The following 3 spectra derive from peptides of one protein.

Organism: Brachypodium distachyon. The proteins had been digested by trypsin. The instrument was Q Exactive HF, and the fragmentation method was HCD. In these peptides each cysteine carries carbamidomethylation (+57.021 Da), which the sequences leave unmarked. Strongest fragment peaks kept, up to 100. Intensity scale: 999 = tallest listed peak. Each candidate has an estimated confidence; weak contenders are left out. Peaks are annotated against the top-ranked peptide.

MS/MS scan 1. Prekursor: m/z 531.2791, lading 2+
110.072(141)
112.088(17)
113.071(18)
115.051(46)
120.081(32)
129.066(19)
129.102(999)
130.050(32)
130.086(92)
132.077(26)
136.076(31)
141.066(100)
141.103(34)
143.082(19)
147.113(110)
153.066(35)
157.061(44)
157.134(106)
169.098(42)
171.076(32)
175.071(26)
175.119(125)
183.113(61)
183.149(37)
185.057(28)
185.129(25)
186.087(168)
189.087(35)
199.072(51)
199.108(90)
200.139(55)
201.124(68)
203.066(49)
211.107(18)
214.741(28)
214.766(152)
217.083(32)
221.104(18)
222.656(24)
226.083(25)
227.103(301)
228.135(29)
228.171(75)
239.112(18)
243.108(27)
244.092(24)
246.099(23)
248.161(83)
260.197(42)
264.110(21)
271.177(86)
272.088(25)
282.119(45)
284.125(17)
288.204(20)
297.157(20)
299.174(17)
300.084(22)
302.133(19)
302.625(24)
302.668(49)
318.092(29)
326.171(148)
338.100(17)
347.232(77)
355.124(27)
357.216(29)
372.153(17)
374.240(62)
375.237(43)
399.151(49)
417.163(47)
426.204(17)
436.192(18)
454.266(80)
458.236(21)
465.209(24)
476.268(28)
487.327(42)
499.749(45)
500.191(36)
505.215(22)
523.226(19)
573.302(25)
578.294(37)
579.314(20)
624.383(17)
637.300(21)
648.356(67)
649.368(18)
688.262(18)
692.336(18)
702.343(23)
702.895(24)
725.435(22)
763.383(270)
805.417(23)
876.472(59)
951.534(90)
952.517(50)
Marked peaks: 147.113 y1 +K, 248.161 y2 +T, 347.232 y3 +V, 648.356 y6 +DSV, 763.383 y7 +D, 876.472 y8 +I, 115.051 b2 +GG, 186.087 b3 +A, 299.174 b4 +I, 129.102 y1-H2O, 130.086 y1-NH3, 271.177 a4
Rank 1: GGAIDDSVVTK
Confidence in the match: 0.99

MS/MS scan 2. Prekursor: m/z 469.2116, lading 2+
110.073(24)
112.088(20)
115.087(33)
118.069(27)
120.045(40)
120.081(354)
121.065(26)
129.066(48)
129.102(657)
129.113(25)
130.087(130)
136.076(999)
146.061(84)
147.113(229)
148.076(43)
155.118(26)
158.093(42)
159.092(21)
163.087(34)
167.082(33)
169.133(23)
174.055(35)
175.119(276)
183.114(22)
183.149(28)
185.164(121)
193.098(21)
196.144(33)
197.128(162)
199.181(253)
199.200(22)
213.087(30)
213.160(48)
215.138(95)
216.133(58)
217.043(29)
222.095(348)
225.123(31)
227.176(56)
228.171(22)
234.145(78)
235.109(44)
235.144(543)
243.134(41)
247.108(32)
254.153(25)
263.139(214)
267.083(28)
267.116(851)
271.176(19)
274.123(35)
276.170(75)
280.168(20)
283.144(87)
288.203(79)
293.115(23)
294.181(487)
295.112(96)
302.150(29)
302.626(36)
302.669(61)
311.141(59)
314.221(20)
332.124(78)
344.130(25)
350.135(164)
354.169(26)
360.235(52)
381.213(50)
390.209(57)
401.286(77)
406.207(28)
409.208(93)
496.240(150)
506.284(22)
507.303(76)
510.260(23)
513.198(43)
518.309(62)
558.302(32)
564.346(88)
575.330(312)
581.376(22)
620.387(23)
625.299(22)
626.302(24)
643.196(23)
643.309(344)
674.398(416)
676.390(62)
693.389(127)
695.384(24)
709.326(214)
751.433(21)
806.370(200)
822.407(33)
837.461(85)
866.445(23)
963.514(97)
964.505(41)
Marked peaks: 147.113 y1 +K, 294.181 y2 +F, 409.208 y3 +D, 496.240 y4 +S, 643.309 y5 +F, 806.370 y6 +Y, 295.112 b2 +MY, 129.102 y1-H2O, 130.087 y1-NH3, 276.170 y2-H2O, 625.299 y5-H2O, 267.116 a2, 332.124 internal FSD-H2O, 350.135 internal FSD, 513.198 internal YFSD, 120.081 imm(F), 136.076 imm(Y)
Rank 1: MYFSDFK
Confidence in the match: 0.99

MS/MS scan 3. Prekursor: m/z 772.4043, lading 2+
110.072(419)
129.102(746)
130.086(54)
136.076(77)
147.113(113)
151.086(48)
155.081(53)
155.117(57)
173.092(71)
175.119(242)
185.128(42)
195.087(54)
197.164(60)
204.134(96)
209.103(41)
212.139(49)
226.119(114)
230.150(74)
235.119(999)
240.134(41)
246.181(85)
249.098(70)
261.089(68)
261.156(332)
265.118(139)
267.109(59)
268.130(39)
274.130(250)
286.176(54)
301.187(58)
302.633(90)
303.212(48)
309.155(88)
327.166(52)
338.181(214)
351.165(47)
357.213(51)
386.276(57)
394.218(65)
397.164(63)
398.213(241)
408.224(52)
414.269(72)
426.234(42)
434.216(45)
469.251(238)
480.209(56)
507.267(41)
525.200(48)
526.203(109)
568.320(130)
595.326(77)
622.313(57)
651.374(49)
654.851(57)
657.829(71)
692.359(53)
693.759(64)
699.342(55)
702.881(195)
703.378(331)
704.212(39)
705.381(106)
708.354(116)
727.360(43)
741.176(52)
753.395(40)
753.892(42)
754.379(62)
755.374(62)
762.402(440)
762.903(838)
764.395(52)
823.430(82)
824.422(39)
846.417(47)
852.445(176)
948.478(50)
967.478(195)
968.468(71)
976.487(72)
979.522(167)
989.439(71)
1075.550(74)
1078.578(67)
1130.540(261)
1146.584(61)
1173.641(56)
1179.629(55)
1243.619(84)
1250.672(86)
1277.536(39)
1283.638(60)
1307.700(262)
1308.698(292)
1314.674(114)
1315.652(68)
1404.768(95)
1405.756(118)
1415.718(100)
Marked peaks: 147.113 y1 +K, 204.134 y2 +G, 261.156 y3 +G, 398.213 y4 +H, 469.251 y5 +A, 568.320 y6 +V, 705.381 y7 +H, 852.445 y8 +F, 967.478 y9 +D, 1130.540 y10 +Y, 1243.619 y11 +L, 622.313 y11(2+), 1314.674 y12 +A, 657.829 y12(2+), 1415.718 y13 +T, 708.354 y13(2+), 230.150 b2 +KT, 301.187 b3 +A, 414.269 b4 +L, 692.359 b6 +YD, 976.487 b8 +FH, 1075.550 b9 +V, 1146.584 b10 +A, 1283.638 b11 +H, 699.342 b13(2+) +GG, 129.102 y1-H2O, 130.086 y1-NH3, 212.139 b2-H2O, 386.276 a4, 286.176 internal TAL, 110.072 imm(H), 136.076 imm(Y)
Rank 1: KTALYDFHVAHGGK
Confidence in the match: 0.99

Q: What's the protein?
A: Aminomethyltransferase (LOC100824957, I1J202).

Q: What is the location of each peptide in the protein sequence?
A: KTALYDFHVAHGGK (39-52), GGAIDDSVVTK (128-138), MYFSDFK (207-213).

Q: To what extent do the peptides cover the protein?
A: 8% of the protein: 32 of 411 residues.